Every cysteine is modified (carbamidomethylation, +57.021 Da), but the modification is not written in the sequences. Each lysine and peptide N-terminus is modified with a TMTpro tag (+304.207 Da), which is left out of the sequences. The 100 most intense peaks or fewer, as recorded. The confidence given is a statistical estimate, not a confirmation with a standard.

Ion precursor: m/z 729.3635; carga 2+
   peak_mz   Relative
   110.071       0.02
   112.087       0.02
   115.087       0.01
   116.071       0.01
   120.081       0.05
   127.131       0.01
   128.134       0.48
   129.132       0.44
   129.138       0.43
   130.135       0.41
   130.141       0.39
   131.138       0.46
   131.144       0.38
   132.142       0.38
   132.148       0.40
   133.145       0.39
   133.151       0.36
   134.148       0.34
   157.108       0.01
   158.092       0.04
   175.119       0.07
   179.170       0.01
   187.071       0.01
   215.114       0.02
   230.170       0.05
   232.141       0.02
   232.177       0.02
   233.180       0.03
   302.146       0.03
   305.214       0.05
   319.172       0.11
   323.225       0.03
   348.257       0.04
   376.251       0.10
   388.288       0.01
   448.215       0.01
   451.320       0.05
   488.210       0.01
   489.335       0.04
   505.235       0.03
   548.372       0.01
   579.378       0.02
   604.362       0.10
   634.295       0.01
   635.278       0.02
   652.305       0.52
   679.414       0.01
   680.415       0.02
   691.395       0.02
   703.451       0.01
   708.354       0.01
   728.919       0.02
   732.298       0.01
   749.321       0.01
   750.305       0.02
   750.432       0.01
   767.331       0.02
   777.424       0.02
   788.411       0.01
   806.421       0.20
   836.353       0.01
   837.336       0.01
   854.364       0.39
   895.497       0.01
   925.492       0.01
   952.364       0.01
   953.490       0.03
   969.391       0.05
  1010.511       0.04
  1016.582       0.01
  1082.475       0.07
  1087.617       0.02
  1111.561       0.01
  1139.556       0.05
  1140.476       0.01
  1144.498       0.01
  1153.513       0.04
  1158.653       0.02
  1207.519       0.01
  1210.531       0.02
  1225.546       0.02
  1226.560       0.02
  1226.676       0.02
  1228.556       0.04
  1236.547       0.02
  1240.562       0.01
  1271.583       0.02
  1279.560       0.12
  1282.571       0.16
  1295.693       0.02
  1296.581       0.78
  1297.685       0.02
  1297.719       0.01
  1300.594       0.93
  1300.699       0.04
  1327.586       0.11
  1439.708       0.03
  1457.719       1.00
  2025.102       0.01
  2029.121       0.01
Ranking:
- ALDSDFGESGR (confident, 99%)
Precursor mass error: +0.4 ppm
Share of listed intensity explained: 74%
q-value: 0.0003
Taxon: Rattus norvegicus
Precursor neutral mass: 1456.712 Da
Residues whose order the peaks leave open: none
Assigned peaks:
112.09 → R-NH3 immonium
120.08 → F immonium
127.13 → reporter
128.13 → reporter
129.13 → reporter
129.14 → reporter
130.14 → reporter
130.14 → reporter
131.14 → reporter
131.14 → reporter
132.14 → reporter
132.15 → reporter
133.15 → reporter
133.15 → reporter
134.15 → reporter
157.11 → y1-H2O
158.09 → y1-NH3
175.12 → y1
215.11 → y2-NH3
232.14 → y2
302.15 → y3-NH3
305.21 → tag ion
319.17 → y3
348.26 → a1
376.25 → b1
448.22 → y4
488.21 → y5-NH3
489.34 → b2
505.24 → y5
604.36 → b3
634.30 → y6-H2O
635.28 → y6-NH3
652.31 → y6
691.40 → b4
749.32 → y7-H2O
750.31 → y7-NH3
767.33 → y7
788.41 → b5-H2O
806.42 → b5
836.35 → y8-H2O
837.34 → y8-NH3
854.36 → y8
925.49 → a6
952.36 → y9-NH3
953.49 → b6
969.39 → y9
1010.51 → b7
1082.48 → y10
1111.56 → a8
1139.56 → b8
1457.72 → p

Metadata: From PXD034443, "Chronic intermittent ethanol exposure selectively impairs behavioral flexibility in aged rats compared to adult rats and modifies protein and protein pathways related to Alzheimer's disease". The sample material stems from Rattus norvegicus. The sample: material: hippocampus; time: aged (70 weeks old at start); tmt mix: ethanol gavage and water gavage rats; fraction: 13. The sample was digested using trypsin. Note that the instrument was Q Exactive HF.